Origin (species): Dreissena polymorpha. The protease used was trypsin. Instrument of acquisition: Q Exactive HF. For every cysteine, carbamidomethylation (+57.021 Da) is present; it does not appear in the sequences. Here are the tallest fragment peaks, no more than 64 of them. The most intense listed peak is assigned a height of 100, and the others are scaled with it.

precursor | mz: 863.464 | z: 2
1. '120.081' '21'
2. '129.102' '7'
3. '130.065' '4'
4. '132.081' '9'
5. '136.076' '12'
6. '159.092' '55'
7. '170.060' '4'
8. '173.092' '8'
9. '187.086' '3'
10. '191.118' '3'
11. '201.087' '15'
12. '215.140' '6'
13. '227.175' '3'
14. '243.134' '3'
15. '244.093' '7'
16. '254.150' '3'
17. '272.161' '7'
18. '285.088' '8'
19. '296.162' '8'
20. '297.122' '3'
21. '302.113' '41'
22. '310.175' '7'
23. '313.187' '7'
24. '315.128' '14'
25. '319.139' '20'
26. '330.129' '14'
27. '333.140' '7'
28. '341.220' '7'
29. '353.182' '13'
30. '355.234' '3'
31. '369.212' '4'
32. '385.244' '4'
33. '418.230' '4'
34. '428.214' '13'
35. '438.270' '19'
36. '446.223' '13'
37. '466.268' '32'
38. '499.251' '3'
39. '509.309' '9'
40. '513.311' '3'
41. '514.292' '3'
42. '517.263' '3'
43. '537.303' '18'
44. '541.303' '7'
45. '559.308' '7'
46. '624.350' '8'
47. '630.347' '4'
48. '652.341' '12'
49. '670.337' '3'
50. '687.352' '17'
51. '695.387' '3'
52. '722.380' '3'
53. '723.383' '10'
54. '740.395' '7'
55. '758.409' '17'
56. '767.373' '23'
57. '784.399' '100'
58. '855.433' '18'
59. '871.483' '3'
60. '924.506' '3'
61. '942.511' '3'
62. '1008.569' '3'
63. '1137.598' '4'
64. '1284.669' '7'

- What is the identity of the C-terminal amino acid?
  N (asparagine).

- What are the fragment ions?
    784.40 y7
  159.09 W immonium
  302.11 y2-17
  466.27 int PPTGI
  767.37 y7-17
  319.14 y2
  855.43 y8
  687.35 y6
  758.41 b8
  315.13 b4-18
  446.22 b5
  353.18 int PPTG
  428.21 b5-18
  652.34 int PPTGIW
  296.16 int PPT
  559.31 b6
  333.14 b4
  313.19 int LQA
  244.09 b3-18
  740.40 b8-18
  272.16 int SAL
  541.30 b6-18
  418.23 a5
  369.21 int PTGI
  385.24 int SALL
  355.23 int LLQ
  942.51 b10
  871.48 b9
  924.51 b10-18
  670.34 b7-17
  227.18 int LL
  254.15 int SAL-18

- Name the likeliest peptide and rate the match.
  1) SSSALLQAIAPPTGIWN (0.99)

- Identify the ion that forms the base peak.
  The peak at m/z 784.399 belongs to y7, i.e. the last 7 residues (PPTGIWN), charge 1+.